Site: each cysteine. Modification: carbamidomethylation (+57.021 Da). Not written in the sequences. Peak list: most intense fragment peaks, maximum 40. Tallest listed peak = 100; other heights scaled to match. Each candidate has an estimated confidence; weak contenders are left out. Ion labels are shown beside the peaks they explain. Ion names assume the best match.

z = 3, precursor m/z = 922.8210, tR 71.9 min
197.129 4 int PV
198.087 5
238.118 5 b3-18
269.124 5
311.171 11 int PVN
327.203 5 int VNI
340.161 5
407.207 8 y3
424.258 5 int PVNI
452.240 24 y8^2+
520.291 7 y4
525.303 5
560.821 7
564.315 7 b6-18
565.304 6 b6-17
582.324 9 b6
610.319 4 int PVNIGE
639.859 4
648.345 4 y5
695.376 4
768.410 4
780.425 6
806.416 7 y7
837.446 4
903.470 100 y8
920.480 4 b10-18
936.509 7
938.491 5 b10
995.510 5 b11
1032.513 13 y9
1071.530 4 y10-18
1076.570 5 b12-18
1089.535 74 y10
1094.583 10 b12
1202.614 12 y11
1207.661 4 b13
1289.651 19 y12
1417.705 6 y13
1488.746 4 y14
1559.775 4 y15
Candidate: GTPVNIGEAVGVIAAQSIGEPGTQLTMR
ID confidence: confident
Lower-ranked matches: none found
PTMs: none
Molecular formula: C118H200N34O40S
Precursor mass error: +1.1 ppm
Explained intensity: 87%
Bond coverage: 16 of 27
Protein match: DNA-directed RNA polymerase subunit beta' (rpoC, Q9AAU1)

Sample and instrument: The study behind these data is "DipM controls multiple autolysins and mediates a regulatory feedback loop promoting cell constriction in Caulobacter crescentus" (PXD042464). The sample was obtained from Caulobacter vibrioides. Sample conditions: strain: NA1000 derivative; material: cells; extract: anti-FLAG co-immunoprecipitation after formaldehyde crosslinking. Protein digestion was performed with trypsin. The spectra come from Q Exactive Plus, and fragmentation was by HCD.